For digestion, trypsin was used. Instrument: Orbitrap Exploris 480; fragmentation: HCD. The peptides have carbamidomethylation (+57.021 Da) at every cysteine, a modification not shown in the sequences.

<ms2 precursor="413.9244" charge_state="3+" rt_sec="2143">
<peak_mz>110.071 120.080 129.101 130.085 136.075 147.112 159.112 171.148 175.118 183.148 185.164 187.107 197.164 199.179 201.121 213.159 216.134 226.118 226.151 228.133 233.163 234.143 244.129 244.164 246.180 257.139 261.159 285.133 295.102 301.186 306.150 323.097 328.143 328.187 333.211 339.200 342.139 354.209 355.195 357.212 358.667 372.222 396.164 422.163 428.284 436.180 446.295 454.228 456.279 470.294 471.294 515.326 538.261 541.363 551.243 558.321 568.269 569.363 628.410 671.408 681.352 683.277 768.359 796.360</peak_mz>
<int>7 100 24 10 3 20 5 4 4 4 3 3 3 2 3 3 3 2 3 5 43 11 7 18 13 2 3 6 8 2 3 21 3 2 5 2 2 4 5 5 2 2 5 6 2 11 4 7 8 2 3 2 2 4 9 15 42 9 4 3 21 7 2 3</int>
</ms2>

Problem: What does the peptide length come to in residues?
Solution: Residue count: 11.

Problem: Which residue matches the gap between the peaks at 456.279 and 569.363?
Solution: Gap: 113.084 | Match: leucine or isoleucine (L/I) | Residue mass: 113.084

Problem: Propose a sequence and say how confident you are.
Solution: KDLVLISVQPK 99%

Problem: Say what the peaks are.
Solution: 129.101: y(1)-H2O, 130.085: y(1)-NH3, 147.112: y(1), 216.134: a(2), 226.118: b(2)-H2O, 244.129: b(2), 244.164: y(2), 328.187: internal DLV, 333.211: b(6)-NH3++, 339.200: b(3)-H2O, 354.209: y(3)-H2O, 355.195: y(3)-NH3, 357.212: b(3), 372.222: y(3), 428.284: a(4), 456.279: b(4), 471.294: y(4), 558.321: y(5), 569.363: b(5), 671.408: y(6)

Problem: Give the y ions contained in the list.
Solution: y1, y2, y3, y4, y5 and y6.

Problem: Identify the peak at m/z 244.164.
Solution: The ion observed at m/z 244.164 is y(2). It represents the last 2 residues (PK), charge 1+.